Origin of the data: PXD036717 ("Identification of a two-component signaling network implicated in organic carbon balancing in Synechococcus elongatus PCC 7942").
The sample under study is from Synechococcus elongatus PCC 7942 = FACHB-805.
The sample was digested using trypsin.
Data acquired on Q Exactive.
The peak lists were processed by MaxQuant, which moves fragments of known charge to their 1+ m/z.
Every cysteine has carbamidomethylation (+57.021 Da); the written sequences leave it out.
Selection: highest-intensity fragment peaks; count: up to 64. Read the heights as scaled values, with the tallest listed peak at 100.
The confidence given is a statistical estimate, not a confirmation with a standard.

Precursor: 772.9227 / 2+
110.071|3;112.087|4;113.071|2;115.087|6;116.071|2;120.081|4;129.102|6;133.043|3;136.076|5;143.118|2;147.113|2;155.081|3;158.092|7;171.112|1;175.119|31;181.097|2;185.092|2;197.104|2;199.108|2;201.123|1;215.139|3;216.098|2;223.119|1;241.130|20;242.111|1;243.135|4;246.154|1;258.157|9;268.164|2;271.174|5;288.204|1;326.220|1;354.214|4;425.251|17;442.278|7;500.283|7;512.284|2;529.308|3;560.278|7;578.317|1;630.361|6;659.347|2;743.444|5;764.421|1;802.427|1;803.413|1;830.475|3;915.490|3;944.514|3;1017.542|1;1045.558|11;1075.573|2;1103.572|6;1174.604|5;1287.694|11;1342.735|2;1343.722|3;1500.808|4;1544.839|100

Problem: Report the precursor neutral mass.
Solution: The m/z less the proton mass (1.00728), all multiplied by 2, is 1543.831 Da.

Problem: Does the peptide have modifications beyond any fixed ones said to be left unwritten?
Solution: No.

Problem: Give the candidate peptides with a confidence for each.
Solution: TRLETNSITSPGLR, confident

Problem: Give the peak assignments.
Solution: 112.09 (imm R-NH3) | 143.12 (internal-GL-CO) | 155.08 (internal-PG) | 158.09 (y1-NH3) | 171.11 (internal-GL) | 175.12 (y1) | 185.09 (internal-SP) | 201.12 (internal-SI) | 215.14 (internal-IT) | 216.10 (internal-TN) | 241.13 (b2-NH3) | 243.14 (internal-LE) | 258.16 (b2) | 268.16 (internal-PGL) | 271.17 (y2-NH3) | 288.20 (y2) | 354.21 (b3-NH3) | 425.25 (y4-NH3) | 442.28 (y4) | 500.28 (b4) | 512.28 (y5-NH3) | 529.31 (y5) | 630.36 (y6) | 743.44 (y7) | 830.48 (y8) | 915.49 (b8) | 944.51 (y9) | 1045.56 (y10) | 1075.57 (a10) | 1103.57 (b10) | 1174.60 (y11) | 1287.69 (y12) | 1544.84 (precursor)